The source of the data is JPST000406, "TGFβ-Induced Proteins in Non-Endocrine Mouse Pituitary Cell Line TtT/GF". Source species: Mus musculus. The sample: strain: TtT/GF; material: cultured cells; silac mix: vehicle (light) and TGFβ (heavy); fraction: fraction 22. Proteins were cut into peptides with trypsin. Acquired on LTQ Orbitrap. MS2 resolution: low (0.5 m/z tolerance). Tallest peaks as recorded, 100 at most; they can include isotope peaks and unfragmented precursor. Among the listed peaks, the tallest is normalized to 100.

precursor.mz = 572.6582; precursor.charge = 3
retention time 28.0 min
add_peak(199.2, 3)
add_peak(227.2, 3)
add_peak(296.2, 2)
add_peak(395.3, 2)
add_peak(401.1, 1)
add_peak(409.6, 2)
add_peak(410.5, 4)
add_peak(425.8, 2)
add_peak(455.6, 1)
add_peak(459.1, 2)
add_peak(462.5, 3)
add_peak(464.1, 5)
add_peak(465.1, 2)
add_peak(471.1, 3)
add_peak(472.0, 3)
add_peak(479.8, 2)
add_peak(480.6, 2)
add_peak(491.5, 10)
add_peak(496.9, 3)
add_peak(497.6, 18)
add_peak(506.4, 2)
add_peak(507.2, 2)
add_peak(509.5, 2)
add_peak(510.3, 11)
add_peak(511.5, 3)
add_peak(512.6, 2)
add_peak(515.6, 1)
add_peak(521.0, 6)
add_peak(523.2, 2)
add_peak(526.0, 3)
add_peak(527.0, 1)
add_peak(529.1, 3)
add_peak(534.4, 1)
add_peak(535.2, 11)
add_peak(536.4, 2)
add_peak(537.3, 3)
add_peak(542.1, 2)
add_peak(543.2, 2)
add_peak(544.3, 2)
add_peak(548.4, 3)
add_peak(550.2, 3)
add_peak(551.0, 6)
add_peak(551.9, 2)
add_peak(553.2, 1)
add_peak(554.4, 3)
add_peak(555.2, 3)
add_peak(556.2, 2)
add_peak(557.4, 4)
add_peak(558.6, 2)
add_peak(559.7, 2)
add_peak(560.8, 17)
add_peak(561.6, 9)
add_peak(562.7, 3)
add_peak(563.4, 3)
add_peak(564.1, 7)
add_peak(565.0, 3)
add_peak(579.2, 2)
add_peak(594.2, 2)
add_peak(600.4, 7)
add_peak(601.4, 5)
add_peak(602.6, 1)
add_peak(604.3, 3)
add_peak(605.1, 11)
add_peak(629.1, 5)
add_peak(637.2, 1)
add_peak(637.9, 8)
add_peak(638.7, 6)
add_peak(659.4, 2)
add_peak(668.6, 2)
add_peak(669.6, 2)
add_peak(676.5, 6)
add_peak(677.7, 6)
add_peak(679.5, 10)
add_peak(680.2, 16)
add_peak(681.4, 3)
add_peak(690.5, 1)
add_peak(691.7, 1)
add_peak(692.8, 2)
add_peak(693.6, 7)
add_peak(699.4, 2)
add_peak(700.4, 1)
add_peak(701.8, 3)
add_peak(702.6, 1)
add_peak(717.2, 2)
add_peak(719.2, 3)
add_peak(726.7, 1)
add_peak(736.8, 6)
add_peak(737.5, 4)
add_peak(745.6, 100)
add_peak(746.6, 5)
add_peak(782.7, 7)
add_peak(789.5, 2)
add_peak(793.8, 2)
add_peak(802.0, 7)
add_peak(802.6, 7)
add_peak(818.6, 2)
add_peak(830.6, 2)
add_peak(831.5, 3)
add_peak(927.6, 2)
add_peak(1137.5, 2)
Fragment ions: y4 (491.5), y5 (548.4), y7 (789.5), y11^2 (637.9), y13^2 (745.6), y13^3 (497.6), y14^2 (802.0), y14^3 (535.2), b2 (227.2), b14^2 (782.7)
Match: ILSQHPNHLQGQPIK[Label:13C(6)]
Assignment confidence: very strong, 99%
Modified residues: a heavy SILAC label on K15; Molecular formula: C70[13C]6H124N24O21; Calculated mass: 1714.9574 Da; Precursor mass error: -2.7 ppm; Bond coverage: 7 of 14; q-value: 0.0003; Protein's organism: Mus musculus; Neutral mass: 1714.953 Da; Stretches of unproven order: S3-Q4, H5-H8, L9-Q10, Q12-I14